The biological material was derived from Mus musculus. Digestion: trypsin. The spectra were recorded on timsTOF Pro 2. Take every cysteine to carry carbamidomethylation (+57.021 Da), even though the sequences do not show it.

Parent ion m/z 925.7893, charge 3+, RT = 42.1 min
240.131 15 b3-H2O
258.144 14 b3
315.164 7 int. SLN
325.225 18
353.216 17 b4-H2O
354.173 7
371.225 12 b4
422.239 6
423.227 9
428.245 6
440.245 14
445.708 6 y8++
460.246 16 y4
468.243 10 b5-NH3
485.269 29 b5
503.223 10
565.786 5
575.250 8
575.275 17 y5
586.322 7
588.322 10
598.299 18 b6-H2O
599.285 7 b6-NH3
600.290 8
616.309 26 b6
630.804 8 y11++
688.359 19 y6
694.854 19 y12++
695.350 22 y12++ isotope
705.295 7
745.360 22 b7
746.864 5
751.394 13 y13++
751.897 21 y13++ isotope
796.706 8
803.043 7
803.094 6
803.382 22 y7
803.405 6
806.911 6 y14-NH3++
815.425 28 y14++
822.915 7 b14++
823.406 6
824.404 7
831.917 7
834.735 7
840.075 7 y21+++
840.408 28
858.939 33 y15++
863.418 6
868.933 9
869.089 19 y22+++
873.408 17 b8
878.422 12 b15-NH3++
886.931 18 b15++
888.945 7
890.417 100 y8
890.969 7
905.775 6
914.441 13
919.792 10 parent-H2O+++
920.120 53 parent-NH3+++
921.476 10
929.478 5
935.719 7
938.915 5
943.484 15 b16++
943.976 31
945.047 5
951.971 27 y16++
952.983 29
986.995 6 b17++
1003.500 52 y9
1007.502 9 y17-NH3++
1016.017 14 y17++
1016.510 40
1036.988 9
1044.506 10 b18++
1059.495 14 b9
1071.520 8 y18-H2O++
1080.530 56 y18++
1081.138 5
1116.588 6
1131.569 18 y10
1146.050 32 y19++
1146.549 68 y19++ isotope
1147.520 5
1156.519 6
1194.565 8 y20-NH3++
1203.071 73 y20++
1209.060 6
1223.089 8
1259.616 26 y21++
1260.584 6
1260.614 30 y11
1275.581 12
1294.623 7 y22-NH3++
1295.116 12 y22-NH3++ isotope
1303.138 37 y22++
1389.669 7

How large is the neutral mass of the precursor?
Evaluating 3 × (m/z − 1.00728) gives 2774.346 Da.

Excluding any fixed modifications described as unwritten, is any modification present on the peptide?
None.

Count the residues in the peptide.
The peptide has 24 residues.

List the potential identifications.
1. GISLNMEQWSQLKEQISDIDDAVR (0.99)